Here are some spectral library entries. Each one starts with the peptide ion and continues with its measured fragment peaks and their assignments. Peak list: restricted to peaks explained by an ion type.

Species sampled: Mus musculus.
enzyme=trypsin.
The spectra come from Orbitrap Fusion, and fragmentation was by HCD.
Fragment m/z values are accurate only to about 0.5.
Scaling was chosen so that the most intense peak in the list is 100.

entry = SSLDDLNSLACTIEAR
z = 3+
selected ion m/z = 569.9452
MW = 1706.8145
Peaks
(147.1,17) = a2
(175.0,31) = b2 or y1
(229.1,10) = y2-NH3
(246.1,28) = y2
(270.1,9) = b3-H2O
(316.1,7) = b6++
(375.2,32) = y3
(386.2,5) = b4-NH3
(403.2,7) = b4
(407.9,9) = b8-H2O++
(416.7,7) = b8++
(488.3,43) = y4
(489.3,6) = y4 isotope
(518.2,13) = b5
(589.3,20) = y5
(613.2,10) = b6-H2O
(631.3,11) = b6
(658.3,9) = b13-H2O++
(692.3,65) = y6
(693.3,22) = y6 isotope
(745.3,10) = b7
(763.4,100) = y7
(764.4,40) = y7 isotope
(814.3,18) = b8-H2O
(815.4,11) = b8-H2O isotope
(832.3,16) = b8
(833.3,8) = b8 isotope
(963.5,8) = y9
(964.5,4) = y9 isotope
(1077.6,7) = y10
Confidence: near certain, 99%

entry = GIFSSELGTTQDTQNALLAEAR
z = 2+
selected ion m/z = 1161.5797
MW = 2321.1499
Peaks
(120.2,24) = immonium F
(171.1,19) = b2
(175.1,44) = y1
(246.2,65) = y2
(318.2,15) = b3
(375.2,52) = y3
(405.3,20) = b4
(446.3,100) = y4
(447.2,23) = y4 isotope
(474.3,21) = b5-H2O
(559.3,89) = y5
(560.3,29) = y5 isotope
(603.3,33) = b6-H2O
(621.4,36) = b6
(672.4,50) = y6
(734.4,21) = b7
(743.4,33) = y7
(744.4,19) = y7 isotope
(791.4,23) = b8
(857.5,44) = y8
(864.5,21) = a9
(874.4,19) = b9-H2O
(975.5,22) = b10-H2O
(985.6,43) = y9
(1086.6,54) = y10
(1087.6,36) = y10 isotope
(1104.5,25) = b11-NH3
(1201.7,76) = y11
(1202.6,42) = y11 isotope
(1329.7,74) = y12
(1330.6,40) = y12 isotope
(1413.7,12) = y13-NH3
(1430.8,55) = y13
(1431.7,33) = y13 isotope
(1531.7,16) = y14
(1532.8,8) = y14 isotope
(1571.8,7) = y15-NH3
(1588.8,18) = y15
(1701.9,7) = y16
(1702.9,4) = y16 isotope
(1830.9,2) = y17
Confidence: near certain, 99%

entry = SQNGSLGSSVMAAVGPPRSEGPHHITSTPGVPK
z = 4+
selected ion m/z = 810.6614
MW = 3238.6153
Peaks
(129.1,7) = y1-H2O
(147.1,5) = y1
(172.1,5) = y3++
(199.1,8) = b2-NH3
(216.1,48) = b2
(226.2,12) = y2-H2O
(244.2,64) = y2
(313.1,7) = b3-NH3
(330.2,6) = b3
(370.2,6) = b4-NH3
(387.2,7) = b4
(456.2,7) = b5-H2O
(497.3,8) = y5
(519.0,11) = y10++
(569.2,9) = b6-H2O
(664.5,11) = y13++
(684.4,5) = y20+++
(786.5,12) = y8
(866.4,42) = y26+++
(885.3,100) = y27+++
(923.2,58) = y28+++
(947.7,24) = y18++ or b29+++
(952.2,34) = y29+++
(971.0,30) = y30+++
(976.3,38) = y19++
(1009.2,67) = y31+++
(1096.9,23) = y22++
(1156.7,6) = y11-NH3
(1162.4,22) = y23++ or b24-H2O++
(1255.4,8) = y25++
(1321.8,9) = b27++
(1327.1,7) = y27++
(1327.7,10) = y13
Confidence: near certain, 99%

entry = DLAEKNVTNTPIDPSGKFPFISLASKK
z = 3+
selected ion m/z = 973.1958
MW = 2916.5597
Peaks
(129.2,61) = y1-H2O
(147.1,16) = y1
(201.2,22) = a2
(300.2,18) = b3
(429.2,10) = b4
(447.3,13) = y8++
(633.5,19) = y6 or y11++
(754.3,100) = y14++
(770.4,18) = b7
(897.5,20) = y25+++
(916.9,59) = y17++
(955.5,62) = b18-H2O++
(1024.5,37) = y19++
(1069.6,32) = b10-NH3
(1074.8,36) = y20++
(1181.2,27) = y22++
(1245.4,15) = y23++
(1411.7,8) = b13
(1506.9,6) = y14
(1507.9,3) = y14 isotope
Confidence: near certain, 99%

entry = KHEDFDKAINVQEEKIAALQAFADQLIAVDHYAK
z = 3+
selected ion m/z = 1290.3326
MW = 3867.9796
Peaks
(129.1,24) = y1-H2O
(147.1,10) = y1
(381.2,15) = y3
(510.3,22) = b4
(518.3,43) = y4
(519.3,17) = y4 isotope
(633.4,31) = y5
(657.4,13) = b5
(732.5,17) = y6
(772.4,40) = b6
(803.4,31) = y7
(842.5,32) = b14++
(898.6,23) = y8-H2O
(906.6,34) = b15++
(963.2,42) = b16++
(998.7,54) = b17++
(1034.3,56) = b18++
(1082.1,33) = b19-NH3++ or b19-H2O++
(1084.6,30) = b9
(1090.9,80) = b19++
(1145.9,69) = b20-H2O++
(1157.3,100) = y10
(1343.7,29) = y12
(1449.8,14) = y26++
(1490.7,9) = y13
(1491.7,9) = y13 isotope
(1745.2,5) = b31++
Confidence: near certain, 99%

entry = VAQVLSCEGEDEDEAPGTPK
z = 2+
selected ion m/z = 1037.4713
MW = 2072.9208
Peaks
(129.1,31) = y1-H2O
(171.0,15) = b2
(226.1,15) = y2-H2O
(244.2,37) = y2
(299.1,90) = b3
(398.2,28) = b4
(481.4,16) = y5-H2O
(499.3,100) = y5
(500.4,31) = y5 isotope
(511.4,21) = b5
(570.3,33) = y6
(571.3,16) = y6 isotope
(699.3,17) = y7
(943.6,25) = y9 or y18-H2O++
(1187.6,12) = y11
(1244.6,31) = y12
(1245.6,22) = y12 isotope
(1355.7,8) = y13-H2O
(1373.6,13) = y13
(1476.6,9) = y14
(1477.7,7) = y14 isotope
(1563.6,8) = y15
(1564.7,5) = y15 isotope
(1676.8,6) = y16
Confidence: near certain, 99%